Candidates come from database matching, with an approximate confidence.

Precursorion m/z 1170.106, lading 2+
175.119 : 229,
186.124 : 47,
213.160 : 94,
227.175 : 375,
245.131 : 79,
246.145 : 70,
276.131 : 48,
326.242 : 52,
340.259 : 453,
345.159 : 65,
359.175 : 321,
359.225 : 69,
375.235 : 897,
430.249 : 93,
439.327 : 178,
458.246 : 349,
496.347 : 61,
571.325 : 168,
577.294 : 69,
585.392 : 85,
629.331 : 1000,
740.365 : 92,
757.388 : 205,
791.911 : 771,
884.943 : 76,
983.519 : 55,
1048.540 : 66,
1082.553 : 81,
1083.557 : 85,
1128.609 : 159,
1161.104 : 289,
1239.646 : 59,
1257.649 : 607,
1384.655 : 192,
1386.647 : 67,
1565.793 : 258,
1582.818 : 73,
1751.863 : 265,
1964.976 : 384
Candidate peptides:
- IMNVIGEPIDEQGPIRSDISR: confident, 99%
Modifications: none
Formula: C99H167N29O34S
Theoretical neutral mass: 2338.1951 Da
Explained intensity: 79%
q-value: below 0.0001
Protein match: ATP synthase subunit beta (atpD, Q9A2V9)
Location: 150-170
Neutral mass: 2338.197 Da
Residues the ladder does not order: I1-M2, G6-E7, P8-D10, Q12-R16, S17-D18, I19-S20
Peak identities: 629.331: y11(2+); 375.235: y3; 791.911: y14(2+); 1257.649: y11; 1964.976: b18; 458.246: b4; 359.175: b3; 1161.104: precursor-H2O(2+); 1751.863: y16-NH3; 1565.793: y14-NH3; 175.119: y1; 757.388: b7; 571.325: b5; 1128.609: y10; 213.160: internal VI; 430.249: a4; 740.365: b7-NH3; 1083.557: b10+i; 1082.553: b10; 245.131: b2; 884.943: y16(2+); 1582.818: y14; 577.294: y5; 345.159: internal MNV; 1239.646: y11-H2O; 983.519: y9-NH3

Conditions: The biological material was derived from Caulobacter vibrioides. Sample conditions: strain: NA1000 derivative; material: cells; extract: anti-FLAG co-immunoprecipitation after formaldehyde crosslinking. The proteins underwent trypsin digestion. Fragmentation by HCD; spectra measured on Q Exactive Plus.